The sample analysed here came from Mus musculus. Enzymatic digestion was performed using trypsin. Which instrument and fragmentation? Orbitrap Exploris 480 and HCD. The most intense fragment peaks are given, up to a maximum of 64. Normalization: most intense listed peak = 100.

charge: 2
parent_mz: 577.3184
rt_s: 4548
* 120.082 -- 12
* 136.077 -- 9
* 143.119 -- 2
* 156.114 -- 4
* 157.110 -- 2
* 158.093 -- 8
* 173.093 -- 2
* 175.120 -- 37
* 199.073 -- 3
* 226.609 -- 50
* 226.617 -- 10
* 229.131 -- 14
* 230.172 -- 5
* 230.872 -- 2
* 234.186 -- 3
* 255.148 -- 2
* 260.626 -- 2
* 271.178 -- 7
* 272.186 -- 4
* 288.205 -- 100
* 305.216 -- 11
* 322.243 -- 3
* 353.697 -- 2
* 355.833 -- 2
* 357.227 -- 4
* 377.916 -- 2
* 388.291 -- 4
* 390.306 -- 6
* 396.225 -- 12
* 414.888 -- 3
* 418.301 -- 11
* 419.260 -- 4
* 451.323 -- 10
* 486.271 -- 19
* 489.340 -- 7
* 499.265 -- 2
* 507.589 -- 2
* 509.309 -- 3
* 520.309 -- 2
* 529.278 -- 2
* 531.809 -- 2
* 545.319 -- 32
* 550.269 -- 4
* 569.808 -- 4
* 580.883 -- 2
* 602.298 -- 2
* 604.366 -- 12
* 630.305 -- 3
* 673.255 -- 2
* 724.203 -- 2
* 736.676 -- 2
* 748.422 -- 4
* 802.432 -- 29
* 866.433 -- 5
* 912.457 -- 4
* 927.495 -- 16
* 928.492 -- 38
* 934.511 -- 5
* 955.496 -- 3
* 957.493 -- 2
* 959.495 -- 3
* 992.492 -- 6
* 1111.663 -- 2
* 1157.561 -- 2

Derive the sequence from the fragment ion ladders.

Given a precursor m/z of 577.3184 and a charge of 2+, the neutral mass equals 1152.622 Da.

Reading the y ions from the C-terminus, with water plus a proton (19.018) as the start:
y1 175.120: +156.102 = R
y2 288.205: +113.085 = L/I
y4 550.269: +262.064 = a gap that may be D + M(+15.99), or M + M (this step gives no order)
Intact peptide (MH+) less the final y ion: 603.36 = a gap that may be L/I + W, after taking off the terminal +304.21 (this step gives no order)

Start at 1.007 (a proton) and follow the b series from the N-terminus:
b1 418.301: +417.294 = L/I with the terminal +304.21
b2 489.340: +71.039 = A
b3 604.366: +115.026 = D
b5 866.433: +262.067 = a gap that may be D + M(+15.99), or M + M (this step gives no order)
End of the b ladder to MH+ - H2O: 269.19 = a gap that may be L/I + R (this step gives no order)

Result: [TMTpro]-LAD<gap 262.067>LR, incomplete where a mass is shown. Read L as L or I.

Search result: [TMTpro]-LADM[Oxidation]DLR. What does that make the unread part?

M[Oxidation]D accounts for the 262.067 gap (calc. 262.062).
Calculated mass 1152.613 Da; observed 1152.622 Da.

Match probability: 95%
Peak assignments:
mz,ion
157.110,y1-H2O
158.093,y1-NH3
175.120,y1
271.178,y2-NH3
288.205,y2
305.216,intact tag
390.306,a1
418.301,b1
486.271,y4-CH4SO
489.340,b2
545.319,precursor-CH4SO 2+
550.269,y4
604.366,b3
802.432,b5-CH4SO
866.433,b5